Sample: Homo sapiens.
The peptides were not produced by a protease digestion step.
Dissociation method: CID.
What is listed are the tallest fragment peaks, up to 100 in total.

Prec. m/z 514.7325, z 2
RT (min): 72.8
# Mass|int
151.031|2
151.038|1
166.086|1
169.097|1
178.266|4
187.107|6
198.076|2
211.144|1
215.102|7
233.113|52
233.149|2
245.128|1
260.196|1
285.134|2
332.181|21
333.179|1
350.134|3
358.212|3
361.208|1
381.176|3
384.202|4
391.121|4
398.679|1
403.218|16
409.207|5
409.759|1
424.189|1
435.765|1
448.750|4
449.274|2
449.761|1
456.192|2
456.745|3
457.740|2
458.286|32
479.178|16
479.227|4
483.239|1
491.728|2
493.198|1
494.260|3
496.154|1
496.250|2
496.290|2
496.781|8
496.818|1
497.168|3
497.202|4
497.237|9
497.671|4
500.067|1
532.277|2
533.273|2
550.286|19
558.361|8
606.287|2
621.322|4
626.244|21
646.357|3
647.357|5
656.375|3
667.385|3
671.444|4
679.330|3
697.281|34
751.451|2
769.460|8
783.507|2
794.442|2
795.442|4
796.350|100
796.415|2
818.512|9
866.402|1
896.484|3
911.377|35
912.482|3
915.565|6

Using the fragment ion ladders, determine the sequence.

Precursor m/z = 514.7325, charge = 2+, neutral mass = 1027.450 Da.

y series read C-terminus first; origin at water plus a proton (19.018):
y2 233.113: +214.095 = perhaps D + V (order unknown)
y3 332.181: +99.068 = V
y4 403.218: +71.037 = A
y5 550.286: +147.068 = F
y6 679.330: +129.044 = E
Gap between the last y ion and the whole peptide (MH+): 349.13 = perhaps W + Y (order unknown)

With a proton (1.007) as the starting point, the b ladder from the N-terminus reads:
b? 350.134: +349.127 = perhaps W + Y (order unknown)
b? 479.178: +129.044 = E
b? 626.244: +147.066 = F
b? 697.281: +71.037 = A
b? 796.350: +99.069 = V
b? 911.377: +115.027 = D
Last b ion to whole peptide (MH+, less water): 99.07 = V

So far the sequence reads [349.127]EFAVDV, with masses in place of the unread parts.

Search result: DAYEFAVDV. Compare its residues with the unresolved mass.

The gap of 349.127 is DAY, calculated 349.127.
Whole peptide: calculated 1027.450 Da, measured 1027.450.

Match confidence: confident
Ions assigned:
b7	796.350
y2	233.113
b8	911.377
b6	697.281
y3	332.181
b5	626.244
y5	550.286
y4	403.218
b4	479.178
y2-H2O	215.102
b3	350.134
y6	679.330
y5-H2O	532.277
Probable co-eluting peptide: IPFLGAGIKI [z=2] - b2 211.144, y2 260.196, b3 358.212, y6 558.361, b7 656.375, y7 671.444, b8 769.460, y8 818.512, y9 915.565